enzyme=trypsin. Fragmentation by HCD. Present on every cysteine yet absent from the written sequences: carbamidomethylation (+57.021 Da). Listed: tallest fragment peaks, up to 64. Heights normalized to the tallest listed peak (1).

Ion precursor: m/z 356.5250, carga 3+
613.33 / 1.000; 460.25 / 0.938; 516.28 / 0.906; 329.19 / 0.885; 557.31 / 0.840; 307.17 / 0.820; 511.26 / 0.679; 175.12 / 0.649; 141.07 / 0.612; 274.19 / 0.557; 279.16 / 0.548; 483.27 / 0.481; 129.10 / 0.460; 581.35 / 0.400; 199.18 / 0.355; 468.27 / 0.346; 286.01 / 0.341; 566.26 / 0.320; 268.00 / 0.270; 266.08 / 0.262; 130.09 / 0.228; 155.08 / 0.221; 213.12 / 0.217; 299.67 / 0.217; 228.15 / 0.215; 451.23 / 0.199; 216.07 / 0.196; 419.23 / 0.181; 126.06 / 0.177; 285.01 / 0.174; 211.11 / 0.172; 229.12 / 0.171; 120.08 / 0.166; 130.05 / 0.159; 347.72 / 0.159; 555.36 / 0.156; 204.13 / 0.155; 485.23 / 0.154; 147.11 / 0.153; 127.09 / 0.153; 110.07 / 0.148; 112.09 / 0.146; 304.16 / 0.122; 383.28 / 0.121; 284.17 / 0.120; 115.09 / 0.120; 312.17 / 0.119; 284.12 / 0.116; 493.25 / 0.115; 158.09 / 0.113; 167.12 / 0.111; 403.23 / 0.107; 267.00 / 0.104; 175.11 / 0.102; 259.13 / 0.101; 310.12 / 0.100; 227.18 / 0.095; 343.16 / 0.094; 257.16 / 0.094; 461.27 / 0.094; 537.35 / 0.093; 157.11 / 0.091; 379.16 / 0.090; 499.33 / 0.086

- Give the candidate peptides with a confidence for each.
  {"RAEPGPGEVR": 0.99}

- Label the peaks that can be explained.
  175.12 (y1), 274.19 (y2), 403.23 (y3), 460.25 (y4), 557.31 (y5), 279.16 (y5^2+), 228.15 (b2), 511.26 (b5), 157.11 (y1-H2O), 158.09 (y1-NH3), 257.16 (y2-NH3), 493.25 (b5-H2O), 329.19 (a3), 483.27 (a5), 284.12 (int. EPG), 112.09 (immonium R-NH3)

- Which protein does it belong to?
  APC membrane recruitment protein 2 (AMER2, Q8N7J2), residues 305 to 314.

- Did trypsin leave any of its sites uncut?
  After R1; 1 in total.

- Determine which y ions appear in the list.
  y1, y2, y3, y4 and y5.

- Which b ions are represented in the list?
  b2 and b5.